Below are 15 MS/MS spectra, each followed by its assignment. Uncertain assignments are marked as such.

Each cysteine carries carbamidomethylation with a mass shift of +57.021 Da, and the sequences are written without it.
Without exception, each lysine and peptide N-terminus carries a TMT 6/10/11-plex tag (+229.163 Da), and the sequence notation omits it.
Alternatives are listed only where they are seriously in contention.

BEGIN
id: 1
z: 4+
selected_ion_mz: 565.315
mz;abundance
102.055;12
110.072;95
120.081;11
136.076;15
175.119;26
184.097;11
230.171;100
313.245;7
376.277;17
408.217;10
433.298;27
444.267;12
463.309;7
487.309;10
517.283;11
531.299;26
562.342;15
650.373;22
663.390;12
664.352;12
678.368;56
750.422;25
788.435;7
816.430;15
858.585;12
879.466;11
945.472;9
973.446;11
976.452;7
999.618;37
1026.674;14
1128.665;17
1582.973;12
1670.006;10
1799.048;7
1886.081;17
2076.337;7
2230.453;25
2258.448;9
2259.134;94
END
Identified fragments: no ion series assigned
First choice: no reliable match

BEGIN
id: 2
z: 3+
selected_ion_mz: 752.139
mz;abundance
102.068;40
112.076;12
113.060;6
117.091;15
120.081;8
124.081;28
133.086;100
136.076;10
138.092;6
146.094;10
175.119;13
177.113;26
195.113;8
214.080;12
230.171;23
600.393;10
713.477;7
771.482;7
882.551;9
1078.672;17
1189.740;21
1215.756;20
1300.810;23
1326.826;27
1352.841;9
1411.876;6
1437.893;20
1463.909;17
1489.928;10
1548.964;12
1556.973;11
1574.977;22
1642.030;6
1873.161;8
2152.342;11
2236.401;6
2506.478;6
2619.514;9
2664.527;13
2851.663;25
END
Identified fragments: no ion series assigned
First choice: not identified

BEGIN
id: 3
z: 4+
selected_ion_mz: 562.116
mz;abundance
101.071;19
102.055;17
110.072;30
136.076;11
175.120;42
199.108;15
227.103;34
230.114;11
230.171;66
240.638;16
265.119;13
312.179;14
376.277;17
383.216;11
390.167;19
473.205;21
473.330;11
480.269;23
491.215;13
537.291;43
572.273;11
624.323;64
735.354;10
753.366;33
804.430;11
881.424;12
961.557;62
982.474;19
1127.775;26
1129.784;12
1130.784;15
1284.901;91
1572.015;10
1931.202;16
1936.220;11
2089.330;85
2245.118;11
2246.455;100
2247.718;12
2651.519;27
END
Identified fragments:
y5	1284.901
tag ion	230.171
b5	961.557
y1	376.277
y2	473.330
First choice: MAKGDPKKPK 60%

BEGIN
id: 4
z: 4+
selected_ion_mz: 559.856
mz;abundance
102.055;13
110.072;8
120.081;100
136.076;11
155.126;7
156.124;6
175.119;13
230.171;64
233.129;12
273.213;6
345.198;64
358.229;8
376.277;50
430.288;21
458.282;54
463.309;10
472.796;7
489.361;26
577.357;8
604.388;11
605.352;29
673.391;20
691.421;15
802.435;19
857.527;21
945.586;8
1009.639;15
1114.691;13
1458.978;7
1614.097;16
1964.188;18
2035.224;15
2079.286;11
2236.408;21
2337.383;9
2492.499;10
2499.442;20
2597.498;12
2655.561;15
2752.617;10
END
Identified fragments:
tag ion	230.171
precursor	2236.408
y7	1009.639
y1	175.119
b6	1114.691
imm. E	102.055
b4++	472.796
First choice: EKIDIGLPPPKVSR 80%

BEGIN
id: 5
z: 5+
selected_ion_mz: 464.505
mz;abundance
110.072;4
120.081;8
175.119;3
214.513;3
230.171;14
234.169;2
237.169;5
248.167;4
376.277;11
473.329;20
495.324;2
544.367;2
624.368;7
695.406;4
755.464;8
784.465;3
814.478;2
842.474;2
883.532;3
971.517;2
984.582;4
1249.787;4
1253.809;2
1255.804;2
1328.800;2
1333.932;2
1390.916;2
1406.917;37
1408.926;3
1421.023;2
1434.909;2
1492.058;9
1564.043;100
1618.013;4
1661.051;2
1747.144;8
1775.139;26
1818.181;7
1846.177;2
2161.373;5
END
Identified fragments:
b9	1775.139
y2	473.329
tag ion	230.171
y1	376.277
imm. F	120.081
a9	1747.144
a10	1818.181
y2++	237.169
b10	1846.177
y3	544.367
First choice: KFEKNLTLLAPK 40%

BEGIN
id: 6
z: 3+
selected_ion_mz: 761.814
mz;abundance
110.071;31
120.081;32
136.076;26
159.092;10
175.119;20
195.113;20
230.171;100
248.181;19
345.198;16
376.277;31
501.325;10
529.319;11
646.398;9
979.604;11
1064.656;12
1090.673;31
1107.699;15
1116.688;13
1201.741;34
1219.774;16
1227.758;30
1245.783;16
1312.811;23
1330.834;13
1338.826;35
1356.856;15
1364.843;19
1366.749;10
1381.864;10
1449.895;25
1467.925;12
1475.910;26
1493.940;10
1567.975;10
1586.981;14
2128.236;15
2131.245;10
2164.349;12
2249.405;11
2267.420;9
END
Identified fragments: no ion series assigned
First choice: none found

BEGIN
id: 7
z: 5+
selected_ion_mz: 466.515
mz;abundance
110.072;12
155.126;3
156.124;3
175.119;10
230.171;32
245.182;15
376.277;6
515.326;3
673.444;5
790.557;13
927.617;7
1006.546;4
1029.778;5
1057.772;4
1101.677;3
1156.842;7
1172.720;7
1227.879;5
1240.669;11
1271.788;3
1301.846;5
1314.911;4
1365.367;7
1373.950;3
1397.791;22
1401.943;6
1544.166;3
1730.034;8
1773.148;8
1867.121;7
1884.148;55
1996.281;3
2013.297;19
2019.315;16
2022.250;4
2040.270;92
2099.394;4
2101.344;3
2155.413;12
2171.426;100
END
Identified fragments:
tag ion	230.171
y11	1773.148
b12++	927.617
y1	376.277
First choice: RGLLQKVFVQILVK 35%

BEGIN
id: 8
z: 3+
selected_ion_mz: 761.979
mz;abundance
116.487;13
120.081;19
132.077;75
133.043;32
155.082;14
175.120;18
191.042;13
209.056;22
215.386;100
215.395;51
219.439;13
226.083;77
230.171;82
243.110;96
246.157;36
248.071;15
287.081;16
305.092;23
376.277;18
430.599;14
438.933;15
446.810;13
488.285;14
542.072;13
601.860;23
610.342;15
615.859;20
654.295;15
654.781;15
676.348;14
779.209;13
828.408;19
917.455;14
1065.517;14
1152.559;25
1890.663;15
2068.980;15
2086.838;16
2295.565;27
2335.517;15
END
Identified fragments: no ion series assigned
First choice: no confident match

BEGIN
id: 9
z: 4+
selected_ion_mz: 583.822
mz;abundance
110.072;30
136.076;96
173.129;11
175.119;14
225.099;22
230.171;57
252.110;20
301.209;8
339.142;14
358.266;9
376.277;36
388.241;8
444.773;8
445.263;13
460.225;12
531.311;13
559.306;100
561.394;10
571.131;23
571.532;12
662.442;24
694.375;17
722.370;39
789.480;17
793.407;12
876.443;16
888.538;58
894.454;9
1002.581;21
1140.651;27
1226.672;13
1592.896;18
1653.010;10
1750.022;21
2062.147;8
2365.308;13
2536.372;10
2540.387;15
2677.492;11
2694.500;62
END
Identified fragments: no ion series assigned
First choice: no reliable match

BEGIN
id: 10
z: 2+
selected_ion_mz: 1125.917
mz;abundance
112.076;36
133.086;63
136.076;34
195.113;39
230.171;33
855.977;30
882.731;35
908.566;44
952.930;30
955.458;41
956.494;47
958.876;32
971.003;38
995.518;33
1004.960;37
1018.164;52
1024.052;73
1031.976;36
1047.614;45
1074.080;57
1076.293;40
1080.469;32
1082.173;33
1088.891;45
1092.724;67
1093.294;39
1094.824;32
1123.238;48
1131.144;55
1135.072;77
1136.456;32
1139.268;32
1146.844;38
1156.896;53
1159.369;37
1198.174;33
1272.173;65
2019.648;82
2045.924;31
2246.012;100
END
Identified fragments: no ion series assigned
First choice: no peptide assigned

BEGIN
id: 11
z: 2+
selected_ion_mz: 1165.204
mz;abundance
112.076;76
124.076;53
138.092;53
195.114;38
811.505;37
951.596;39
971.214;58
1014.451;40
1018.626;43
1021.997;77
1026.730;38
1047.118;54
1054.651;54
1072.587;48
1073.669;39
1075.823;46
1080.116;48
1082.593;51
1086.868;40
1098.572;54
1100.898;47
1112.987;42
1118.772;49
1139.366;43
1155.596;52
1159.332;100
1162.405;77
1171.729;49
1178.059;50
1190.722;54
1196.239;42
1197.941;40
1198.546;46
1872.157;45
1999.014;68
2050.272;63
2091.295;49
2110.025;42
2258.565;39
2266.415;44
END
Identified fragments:
b6	1171.729
y11	1872.157
First choice: VEREAKTWIEKPR 60%

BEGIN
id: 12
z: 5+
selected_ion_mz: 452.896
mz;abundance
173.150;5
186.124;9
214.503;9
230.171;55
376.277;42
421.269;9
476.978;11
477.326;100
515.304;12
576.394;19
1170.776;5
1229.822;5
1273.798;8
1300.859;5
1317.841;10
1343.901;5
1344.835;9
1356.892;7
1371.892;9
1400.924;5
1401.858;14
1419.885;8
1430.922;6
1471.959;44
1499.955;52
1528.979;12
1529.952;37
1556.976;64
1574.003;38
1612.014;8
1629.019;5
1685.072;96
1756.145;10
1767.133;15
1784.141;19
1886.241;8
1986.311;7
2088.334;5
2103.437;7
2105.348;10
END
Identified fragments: no ion series assigned
First choice: no reliable match

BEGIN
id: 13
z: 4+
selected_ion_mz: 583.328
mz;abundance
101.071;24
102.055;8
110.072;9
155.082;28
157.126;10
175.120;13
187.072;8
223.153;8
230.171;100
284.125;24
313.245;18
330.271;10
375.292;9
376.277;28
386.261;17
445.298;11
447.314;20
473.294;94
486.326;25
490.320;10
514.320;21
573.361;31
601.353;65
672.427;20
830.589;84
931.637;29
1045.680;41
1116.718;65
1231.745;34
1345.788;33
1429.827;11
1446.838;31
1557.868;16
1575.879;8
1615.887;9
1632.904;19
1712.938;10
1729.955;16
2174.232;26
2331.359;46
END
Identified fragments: no ion series assigned
First choice: unassigned

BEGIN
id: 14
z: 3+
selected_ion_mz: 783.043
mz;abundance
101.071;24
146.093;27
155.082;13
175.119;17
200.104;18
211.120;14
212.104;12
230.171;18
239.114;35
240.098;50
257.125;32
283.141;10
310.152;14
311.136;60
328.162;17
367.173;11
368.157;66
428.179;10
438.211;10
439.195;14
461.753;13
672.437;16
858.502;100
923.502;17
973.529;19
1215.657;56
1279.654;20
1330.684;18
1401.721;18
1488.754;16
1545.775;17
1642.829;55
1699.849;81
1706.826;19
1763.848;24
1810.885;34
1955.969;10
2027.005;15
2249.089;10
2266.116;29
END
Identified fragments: no ion series assigned
First choice: no peptide assigned

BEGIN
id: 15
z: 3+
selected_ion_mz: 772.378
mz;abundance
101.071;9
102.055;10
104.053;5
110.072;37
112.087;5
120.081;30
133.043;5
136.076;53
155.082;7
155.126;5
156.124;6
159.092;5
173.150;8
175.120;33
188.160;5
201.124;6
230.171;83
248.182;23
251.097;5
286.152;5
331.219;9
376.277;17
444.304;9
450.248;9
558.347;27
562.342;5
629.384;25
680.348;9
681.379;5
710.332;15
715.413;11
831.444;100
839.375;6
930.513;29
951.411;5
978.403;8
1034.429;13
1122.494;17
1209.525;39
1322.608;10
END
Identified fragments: no ion series assigned
First choice: none found

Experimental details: Sample species: Homo sapiens. Digestion was done with trypsin. The mass spectrometer used for acquisition was Q Exactive HF-X. The software merged each recognised isotope cluster into one peak at charge 1.